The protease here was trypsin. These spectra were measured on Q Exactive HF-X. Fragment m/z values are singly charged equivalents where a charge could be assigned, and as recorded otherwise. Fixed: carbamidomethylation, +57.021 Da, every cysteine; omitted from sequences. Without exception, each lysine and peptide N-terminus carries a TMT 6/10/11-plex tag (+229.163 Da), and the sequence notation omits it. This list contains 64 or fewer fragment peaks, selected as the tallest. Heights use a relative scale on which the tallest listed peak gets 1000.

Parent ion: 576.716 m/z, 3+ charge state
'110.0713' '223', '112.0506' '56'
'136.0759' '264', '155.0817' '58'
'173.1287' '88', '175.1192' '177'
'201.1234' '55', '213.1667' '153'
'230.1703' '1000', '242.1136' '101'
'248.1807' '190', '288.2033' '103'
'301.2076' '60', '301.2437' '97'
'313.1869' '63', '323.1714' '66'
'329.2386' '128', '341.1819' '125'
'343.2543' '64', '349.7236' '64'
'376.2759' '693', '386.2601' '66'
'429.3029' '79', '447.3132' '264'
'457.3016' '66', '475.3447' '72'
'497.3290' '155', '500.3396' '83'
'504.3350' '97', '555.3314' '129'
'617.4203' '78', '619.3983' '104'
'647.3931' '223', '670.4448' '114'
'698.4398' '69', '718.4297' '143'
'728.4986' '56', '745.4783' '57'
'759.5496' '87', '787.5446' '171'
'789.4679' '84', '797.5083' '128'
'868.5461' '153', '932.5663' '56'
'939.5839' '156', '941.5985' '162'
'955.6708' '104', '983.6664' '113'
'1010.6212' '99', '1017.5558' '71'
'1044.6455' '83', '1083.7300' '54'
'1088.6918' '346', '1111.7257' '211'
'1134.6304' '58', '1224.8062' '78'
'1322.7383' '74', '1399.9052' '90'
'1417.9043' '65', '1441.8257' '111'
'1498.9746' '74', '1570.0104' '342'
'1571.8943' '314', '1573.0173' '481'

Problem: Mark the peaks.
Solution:
ion	m/z
tag ion	230.1703
y(1)	376.2759
b(6)	1111.7257
b(3)	787.5446
y(6)	941.5985
b(1)	329.2386
b(5)	983.6664
a(5)	955.6708
y(2)	504.3350
a(1)	301.2437
y(8)	1399.9052
a(3)	759.5496
y(3)	617.4203
b(7)	1224.8062
y(4)	745.4783
a(6)	1083.7300

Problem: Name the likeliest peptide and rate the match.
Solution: {"VTKPVQIQK": "99%"}

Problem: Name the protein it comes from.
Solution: RNA-binding protein 28 (RBM28, Q9NW13), residues 261 to 269.

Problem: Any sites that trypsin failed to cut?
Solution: Zero.

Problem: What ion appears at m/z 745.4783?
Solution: The ion y(4) gives the peak at m/z 745.4783; it corresponds to the last 4 residues (QIQK), charge 1+.